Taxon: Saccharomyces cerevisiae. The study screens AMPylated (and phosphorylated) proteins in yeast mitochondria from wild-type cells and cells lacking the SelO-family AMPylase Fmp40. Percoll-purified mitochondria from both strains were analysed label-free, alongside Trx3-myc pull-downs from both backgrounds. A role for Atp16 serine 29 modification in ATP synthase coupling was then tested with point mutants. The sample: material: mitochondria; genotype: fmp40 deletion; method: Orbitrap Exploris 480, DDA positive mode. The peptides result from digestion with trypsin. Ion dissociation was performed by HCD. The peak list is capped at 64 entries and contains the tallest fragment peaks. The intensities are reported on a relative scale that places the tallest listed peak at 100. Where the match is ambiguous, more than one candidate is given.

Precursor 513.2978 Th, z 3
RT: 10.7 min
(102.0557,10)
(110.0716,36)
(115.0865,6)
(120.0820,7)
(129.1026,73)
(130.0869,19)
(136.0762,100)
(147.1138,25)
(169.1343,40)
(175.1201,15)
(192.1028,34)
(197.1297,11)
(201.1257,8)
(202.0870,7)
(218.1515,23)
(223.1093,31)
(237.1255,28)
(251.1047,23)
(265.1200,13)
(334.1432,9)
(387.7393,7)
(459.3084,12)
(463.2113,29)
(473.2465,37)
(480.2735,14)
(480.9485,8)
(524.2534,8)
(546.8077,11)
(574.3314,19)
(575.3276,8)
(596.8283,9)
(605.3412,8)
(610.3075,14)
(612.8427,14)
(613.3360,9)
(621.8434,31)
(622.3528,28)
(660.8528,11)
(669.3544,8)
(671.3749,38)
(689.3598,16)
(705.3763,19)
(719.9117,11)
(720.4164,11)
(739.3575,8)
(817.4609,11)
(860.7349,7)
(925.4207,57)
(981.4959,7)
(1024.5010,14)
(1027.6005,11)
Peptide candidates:
  VPVGGTPIKDN[Deamidated]GKVR 0.98
Mods: deamidation on N11 | Precursor mass error: +6.0 ppm | Cleavages seen: 9 of 14 | Protein: Protein SCO1, mitochondrial (SCO1, P23833) | Position in protein: 51-65 | Protein's organism: Saccharomyces cerevisiae | Residues the ladder does not order: G4-T6, P7-I8, G12-V14
Fragment annotation:
mz,ion
169.13,a2
175.12,y1
197.13,b2
459.31,y4
480.27,y14+++
574.33,y5
612.84,y12-H2O++
613.34,y12-NH3++
621.84,y12++
671.37,y13++
689.36,y6
719.91,y14++
720.42,y14++ isotope
817.46,y7
1027.60,y9